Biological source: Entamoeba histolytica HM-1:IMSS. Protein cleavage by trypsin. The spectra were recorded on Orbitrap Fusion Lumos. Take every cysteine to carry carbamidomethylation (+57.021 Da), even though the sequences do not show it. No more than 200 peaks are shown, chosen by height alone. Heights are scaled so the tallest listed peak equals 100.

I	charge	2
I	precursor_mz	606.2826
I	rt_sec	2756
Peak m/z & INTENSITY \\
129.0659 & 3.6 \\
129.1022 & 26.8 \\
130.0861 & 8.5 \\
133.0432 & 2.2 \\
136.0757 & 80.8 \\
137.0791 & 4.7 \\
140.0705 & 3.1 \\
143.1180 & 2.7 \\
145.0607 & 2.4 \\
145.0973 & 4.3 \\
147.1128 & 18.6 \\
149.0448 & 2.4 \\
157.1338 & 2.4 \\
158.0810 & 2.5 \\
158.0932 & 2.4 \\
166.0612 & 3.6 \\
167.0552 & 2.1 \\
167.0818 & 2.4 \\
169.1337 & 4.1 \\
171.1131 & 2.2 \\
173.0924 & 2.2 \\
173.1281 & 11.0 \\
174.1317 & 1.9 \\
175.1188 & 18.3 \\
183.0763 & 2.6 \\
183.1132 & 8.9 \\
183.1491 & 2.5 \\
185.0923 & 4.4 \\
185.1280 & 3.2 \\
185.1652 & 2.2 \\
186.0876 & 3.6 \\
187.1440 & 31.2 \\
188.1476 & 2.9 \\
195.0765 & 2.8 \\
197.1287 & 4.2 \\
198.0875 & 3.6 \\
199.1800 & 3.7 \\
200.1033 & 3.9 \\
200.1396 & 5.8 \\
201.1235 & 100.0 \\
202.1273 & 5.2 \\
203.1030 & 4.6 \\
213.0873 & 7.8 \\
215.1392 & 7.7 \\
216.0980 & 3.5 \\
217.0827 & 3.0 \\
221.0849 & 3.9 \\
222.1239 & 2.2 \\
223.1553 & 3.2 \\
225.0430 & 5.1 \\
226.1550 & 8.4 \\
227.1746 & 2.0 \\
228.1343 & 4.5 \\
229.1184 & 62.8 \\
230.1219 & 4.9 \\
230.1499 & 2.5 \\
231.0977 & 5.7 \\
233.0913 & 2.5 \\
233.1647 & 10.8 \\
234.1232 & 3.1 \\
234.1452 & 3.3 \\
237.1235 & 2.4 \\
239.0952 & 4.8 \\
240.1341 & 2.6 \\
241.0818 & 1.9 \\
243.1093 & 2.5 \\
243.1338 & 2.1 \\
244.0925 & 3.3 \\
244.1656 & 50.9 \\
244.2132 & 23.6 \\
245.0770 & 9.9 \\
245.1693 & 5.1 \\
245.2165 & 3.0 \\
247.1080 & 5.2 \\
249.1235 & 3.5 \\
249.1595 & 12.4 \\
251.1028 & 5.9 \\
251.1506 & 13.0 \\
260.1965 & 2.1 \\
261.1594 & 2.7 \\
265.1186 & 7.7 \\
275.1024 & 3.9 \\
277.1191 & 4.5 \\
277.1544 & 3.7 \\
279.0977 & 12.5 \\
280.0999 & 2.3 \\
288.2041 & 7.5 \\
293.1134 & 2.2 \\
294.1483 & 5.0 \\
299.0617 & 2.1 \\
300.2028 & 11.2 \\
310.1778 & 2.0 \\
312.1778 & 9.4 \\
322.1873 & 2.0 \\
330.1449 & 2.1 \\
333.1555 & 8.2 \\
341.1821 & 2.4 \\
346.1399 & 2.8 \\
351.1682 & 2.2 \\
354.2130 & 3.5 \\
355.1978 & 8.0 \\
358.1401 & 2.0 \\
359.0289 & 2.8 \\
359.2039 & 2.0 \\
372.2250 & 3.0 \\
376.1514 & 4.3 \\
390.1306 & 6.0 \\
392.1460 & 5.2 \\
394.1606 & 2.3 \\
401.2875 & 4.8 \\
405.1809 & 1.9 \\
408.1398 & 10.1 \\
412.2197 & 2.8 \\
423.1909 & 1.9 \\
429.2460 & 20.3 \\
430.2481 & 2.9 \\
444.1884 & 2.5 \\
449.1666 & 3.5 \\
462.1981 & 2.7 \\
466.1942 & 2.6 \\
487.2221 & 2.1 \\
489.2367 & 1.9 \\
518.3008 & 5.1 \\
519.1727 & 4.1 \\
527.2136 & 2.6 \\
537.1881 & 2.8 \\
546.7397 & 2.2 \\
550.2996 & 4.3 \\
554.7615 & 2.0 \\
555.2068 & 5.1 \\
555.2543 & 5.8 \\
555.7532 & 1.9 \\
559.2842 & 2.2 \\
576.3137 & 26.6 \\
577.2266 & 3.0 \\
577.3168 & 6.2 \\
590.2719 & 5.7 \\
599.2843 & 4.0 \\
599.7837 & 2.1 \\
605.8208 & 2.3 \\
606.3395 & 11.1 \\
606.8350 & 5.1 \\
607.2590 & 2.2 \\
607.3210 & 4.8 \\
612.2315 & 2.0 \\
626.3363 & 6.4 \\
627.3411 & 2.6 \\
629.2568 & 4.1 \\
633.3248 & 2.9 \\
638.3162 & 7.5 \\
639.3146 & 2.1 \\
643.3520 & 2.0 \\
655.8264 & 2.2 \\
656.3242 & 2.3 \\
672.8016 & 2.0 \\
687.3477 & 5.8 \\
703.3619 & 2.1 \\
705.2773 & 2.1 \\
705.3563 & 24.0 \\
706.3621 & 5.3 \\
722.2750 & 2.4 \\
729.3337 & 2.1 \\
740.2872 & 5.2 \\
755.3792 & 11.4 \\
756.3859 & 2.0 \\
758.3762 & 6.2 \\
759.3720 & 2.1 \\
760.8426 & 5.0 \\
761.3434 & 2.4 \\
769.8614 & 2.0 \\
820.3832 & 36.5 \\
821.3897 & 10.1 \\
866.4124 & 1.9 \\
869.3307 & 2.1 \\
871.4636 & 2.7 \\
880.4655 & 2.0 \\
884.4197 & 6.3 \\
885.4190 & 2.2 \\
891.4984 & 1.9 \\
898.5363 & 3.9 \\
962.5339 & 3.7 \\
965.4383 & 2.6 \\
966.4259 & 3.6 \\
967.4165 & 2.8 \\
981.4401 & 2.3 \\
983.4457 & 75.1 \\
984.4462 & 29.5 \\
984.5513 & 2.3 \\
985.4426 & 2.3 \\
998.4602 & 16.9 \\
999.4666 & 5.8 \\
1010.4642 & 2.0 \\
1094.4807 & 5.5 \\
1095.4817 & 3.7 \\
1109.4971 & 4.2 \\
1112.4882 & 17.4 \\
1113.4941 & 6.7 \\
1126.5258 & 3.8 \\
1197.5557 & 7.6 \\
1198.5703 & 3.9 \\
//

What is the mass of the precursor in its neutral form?
1210.551 Da, where the mass equals 2 times (m/z − 1.00728).

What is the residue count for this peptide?
10 residues long.

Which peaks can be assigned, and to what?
[(201.12, "a2"), (136.08, "Y immonium"), (983.45, "y8"), (229.12, "b2"), (244.17, "y2"), (820.38, "y7"), (984.45, "y8 isotope"), (129.10, "y1-H2O"), (576.31, "y5"), (705.36, "y6"), (429.25, "y4"), (147.11, "y1"), (1112.49, "y9"), (279.10, "internal-YD"), (408.14, "internal-EYD"), (821.39, "y7 isotope"), (245.08, "internal-DE"), (130.09, "y1-NH3"), (226.16, "y2-H2O"), (333.16, "internal-FGQ"), (355.20, "y3-NH3"), (265.12, "internal-EY-CO"), (1113.49, "y9 isotope"), (577.32, "y5 isotope"), (390.13, "internal-EYD-H2O"), (251.10, "internal-YD-CO"), (687.35, "y6-H2O"), (1094.48, "y9-H2O"), (706.36, "y6 isotope"), (392.15, "internal-DEF"), (202.13, "a2 isotope"), (555.21, "internal-YDEF"), (245.17, "y2 isotope"), (230.12, "b2 isotope"), (137.08, "Y immonium isotope"), (277.12, "internal-EF"), (275.10, "internal-EY-H2O"), (1095.48, "y9-H2O isotope"), (966.43, "y8-NH3"), (186.09, "internal-GQ"), (354.21, "y3-H2O"), (449.17, "internal-DEFG"), (249.12, "internal-EF-CO"), (372.23, "y3"), (217.08, "internal-DE-CO"), (430.25, "y4 isotope"), (412.22, "y4-NH3"), (462.20, "internal-EFGQ"), (965.44, "y8-H2O"), (158.09, "internal-GQ-CO"), (985.44, "y8 2nd isotope"), (280.10, "internal-YD isotope"), (293.11, "internal-EY"), (559.28, "y5-NH3")]

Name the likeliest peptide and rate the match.
VEYDEFGQPK
Match probability: 0.99
Also possible: none